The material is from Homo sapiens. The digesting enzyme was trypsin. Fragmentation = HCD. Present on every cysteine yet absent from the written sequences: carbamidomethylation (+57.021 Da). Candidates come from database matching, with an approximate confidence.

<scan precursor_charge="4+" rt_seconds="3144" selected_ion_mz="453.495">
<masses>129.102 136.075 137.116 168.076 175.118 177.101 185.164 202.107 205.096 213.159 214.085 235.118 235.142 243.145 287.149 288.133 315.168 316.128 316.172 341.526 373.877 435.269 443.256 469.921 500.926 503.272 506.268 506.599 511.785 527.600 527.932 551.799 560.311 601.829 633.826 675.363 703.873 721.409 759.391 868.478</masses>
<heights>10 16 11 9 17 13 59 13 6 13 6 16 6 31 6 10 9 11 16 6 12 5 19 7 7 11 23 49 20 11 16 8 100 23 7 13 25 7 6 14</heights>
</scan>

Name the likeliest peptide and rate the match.
LVQGFM[Oxidation]PHFFRLFR - 0.99

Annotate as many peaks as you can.
175.118 y1 +R, 435.269 y3 +LF, 443.256 y6^2 +FFR, 511.785 y7^2 +H, 341.526 y7^3, 560.311 y8^2 +P, 373.877 y8^3, 633.826 y9^2 +M[Oxidation], 213.159 b2 +LV, 721.409 y5-17, 868.478 y6-17, 503.272 y7-17^2, 551.799 y8-17^2, 601.829 y9-64^2, 185.164 a2, 177.101 int GF-28, 205.096 int GF, 235.118 int PH

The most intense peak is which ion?
That peak, m/z 560.311, is y8^2: the last 8 residues (PHFFRLFR), charge 2+.

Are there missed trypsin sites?
1 missed, following R11.

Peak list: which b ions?
b2.

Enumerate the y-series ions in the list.
y1, y3, y6, y7, y8 and y9.